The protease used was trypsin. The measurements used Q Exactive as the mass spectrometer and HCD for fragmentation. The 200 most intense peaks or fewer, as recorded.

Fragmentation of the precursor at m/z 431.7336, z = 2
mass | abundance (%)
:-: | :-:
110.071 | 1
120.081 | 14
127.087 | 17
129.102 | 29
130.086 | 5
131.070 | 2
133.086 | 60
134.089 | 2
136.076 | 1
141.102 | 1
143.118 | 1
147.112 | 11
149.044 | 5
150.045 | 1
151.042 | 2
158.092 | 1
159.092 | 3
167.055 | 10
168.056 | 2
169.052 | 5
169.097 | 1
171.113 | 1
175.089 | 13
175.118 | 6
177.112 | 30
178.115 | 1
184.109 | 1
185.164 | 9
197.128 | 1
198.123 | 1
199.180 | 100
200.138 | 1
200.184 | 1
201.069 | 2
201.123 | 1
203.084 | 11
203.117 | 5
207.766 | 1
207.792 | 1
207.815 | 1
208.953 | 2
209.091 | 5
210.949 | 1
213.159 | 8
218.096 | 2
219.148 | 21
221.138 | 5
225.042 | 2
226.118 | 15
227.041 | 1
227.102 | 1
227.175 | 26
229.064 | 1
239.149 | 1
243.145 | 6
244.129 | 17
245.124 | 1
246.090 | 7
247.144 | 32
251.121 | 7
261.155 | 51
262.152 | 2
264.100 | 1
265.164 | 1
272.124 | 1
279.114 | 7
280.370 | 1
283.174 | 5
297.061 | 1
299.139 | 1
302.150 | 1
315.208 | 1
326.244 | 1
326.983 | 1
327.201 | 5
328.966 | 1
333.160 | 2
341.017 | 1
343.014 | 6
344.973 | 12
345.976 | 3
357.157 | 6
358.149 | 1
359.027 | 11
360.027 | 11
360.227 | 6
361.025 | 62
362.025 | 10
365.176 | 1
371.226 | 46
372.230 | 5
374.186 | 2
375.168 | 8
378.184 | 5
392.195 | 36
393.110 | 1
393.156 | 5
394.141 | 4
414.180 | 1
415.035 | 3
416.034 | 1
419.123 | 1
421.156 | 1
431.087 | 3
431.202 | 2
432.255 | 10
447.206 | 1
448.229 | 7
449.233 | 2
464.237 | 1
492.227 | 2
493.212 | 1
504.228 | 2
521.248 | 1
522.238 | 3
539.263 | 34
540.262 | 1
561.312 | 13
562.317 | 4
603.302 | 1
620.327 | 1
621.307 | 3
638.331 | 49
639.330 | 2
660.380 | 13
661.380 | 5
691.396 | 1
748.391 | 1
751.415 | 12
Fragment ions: 175.118 [y1], 262.152 [y2], 448.229 [y3], 561.312 [y4], 660.380 [y5], 203.084 [b2], 302.150 [b3], 158.092 [y1-NH3], 245.124 [y2-NH3], 175.089 [a2], 159.092 [immonium W], 449.233 [y3+i], 562.317 [y4+i], 661.380 [y5+i]
Likeliest peptide: AMVLWSR 0.90
Mods: none
Intensity explained: 8%
Bonds covered: 5 of 6
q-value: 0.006